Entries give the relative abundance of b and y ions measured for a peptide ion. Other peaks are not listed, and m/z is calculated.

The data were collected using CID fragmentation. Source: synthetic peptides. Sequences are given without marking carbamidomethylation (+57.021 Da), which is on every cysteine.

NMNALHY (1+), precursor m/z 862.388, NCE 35
319.140 42 y2
360.134 3 b3
431.171 12 b4
432.224 12 y3
503.261 6 y4
544.255 14 b5
617.304 10 y5
681.314 100 b6
748.345 5 y6

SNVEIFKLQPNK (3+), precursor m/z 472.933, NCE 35
202.082 20 b2
301.151 9 b3
358.208 7 y3
364.227 7 y6(2+)
430.193 3 b4
437.761 31 y7(2+)
466.266 5 b8(2+)
486.267 1 y4
494.303 61 y8(2+)
530.295 3 b9(2+)
543.277 2 b5
558.824 80 y9(2+)
599.351 3 y5
608.358 100 y10(2+)
665.380 4 y11(2+)
690.346 1 b6

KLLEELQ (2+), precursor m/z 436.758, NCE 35
147.076 32 y1
242.186 8 b2
260.160 32 y2
355.270 28 b3
363.723 4 b6(2+)
389.203 14 y3
484.313 27 b4
518.246 24 y4
613.356 42 b5
631.330 13 y5
726.440 100 b6

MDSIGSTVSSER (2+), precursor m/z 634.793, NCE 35
247.075 6 b2
304.162 2 y2
334.107 11 b3
383.190 1 y7(2+)
391.194 9 y3
411.701 2 y8(2+)
447.191 6 b4
468.243 1 y9(2+)
478.226 27 y4
504.212 6 b5
511.759 10 y10(2+)
569.273 2 y11(2+)
577.294 13 y5
591.244 4 b6
678.342 15 y6
692.292 3 b7
765.374 19 y7
791.360 8 b8
822.395 100 y8
878.392 3 b9
935.479 10 y9
1022.511 14 y10
1137.538 2 y11

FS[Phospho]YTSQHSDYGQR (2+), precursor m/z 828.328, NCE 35
303.178 3 y2
360.199 7 y3
431.694 1 y7(2+)
466.171 2 b7(2+)
495.723 1 y8(2+)
509.687 2 b8(2+)
523.262 100 y4
539.239 6 y9(2+)
579.185 2 b4
589.763 14 y10(2+)
638.289 5 y5
671.295 68 y11(2+)
725.321 27 y6
741.272 3 b12(2+)
754.794 3 y12(2+)
794.276 5 b6
862.380 31 y7
931.335 6 b7
990.439 5 y8
1018.367 3 b8
1077.471 14 y9
1133.394 23 b9
1178.518 10 y10
1296.457 2 b10
1481.537 5 b12

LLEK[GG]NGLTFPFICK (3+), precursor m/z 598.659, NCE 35
227.175 24 b2
284.152 3 y4(2+)
307.143 5 y2
332.678 27 y5(2+)
356.218 20 b3
356.703 13 b5(2+)
385.214 5 b6(2+)
406.212 19 y6(2+)
420.228 5 y3
441.756 13 b7(2+)
456.736 11 y7(2+)
492.280 22 b8(2+)
513.278 14 y8(2+)
541.789 26 y9(2+)
565.814 28 b9(2+)
567.296 23 y4
598.810 1 y10(2+)
614.340 4 b10(2+)
664.349 100 y5
687.874 10 b11(2+)
712.399 10 b5
719.879 17 y11(2+)
744.417 5 b12(2+)
769.420 18 b6
784.401 39 y12(2+)
811.417 30 y6
824.432 13 b13(2+)
840.943 16 y13(2+)
882.504 15 b7
912.465 34 y7
983.552 10 b8
1082.570 2 y9
1130.620 5 b9